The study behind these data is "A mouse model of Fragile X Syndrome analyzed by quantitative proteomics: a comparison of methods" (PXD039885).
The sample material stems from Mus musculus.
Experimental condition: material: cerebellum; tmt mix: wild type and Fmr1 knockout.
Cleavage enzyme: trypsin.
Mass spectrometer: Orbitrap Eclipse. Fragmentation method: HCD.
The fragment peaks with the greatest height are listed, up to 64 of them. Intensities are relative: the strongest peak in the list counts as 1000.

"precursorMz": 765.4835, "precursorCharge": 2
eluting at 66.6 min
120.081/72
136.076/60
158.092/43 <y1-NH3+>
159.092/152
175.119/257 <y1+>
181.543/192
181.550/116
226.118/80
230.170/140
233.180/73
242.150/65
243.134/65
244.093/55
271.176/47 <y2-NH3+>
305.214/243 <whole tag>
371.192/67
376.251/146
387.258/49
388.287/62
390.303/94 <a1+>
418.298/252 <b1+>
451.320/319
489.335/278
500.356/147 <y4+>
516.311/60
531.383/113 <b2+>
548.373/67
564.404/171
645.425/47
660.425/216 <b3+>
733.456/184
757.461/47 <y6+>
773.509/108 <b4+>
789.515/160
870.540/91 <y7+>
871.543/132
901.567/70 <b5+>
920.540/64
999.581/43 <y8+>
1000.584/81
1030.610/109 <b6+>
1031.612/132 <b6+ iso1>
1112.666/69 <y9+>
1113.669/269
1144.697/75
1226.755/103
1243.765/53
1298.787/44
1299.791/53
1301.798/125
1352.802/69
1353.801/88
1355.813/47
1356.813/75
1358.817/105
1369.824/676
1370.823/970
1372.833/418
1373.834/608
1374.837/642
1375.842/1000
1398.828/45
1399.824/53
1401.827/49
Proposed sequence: (tmtpro)-LLELQELVLR
Chance of being right: 99%
Formula: C64[13C]7H125N15[15N]2O19
Theoretical neutral mass: 1528.9513 Da
Matched intensity: 20%
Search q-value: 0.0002
Protein: Golgin subfamily A member 2 (Golga2, Q921M4)
Precursor neutral mass: 1528.952 Da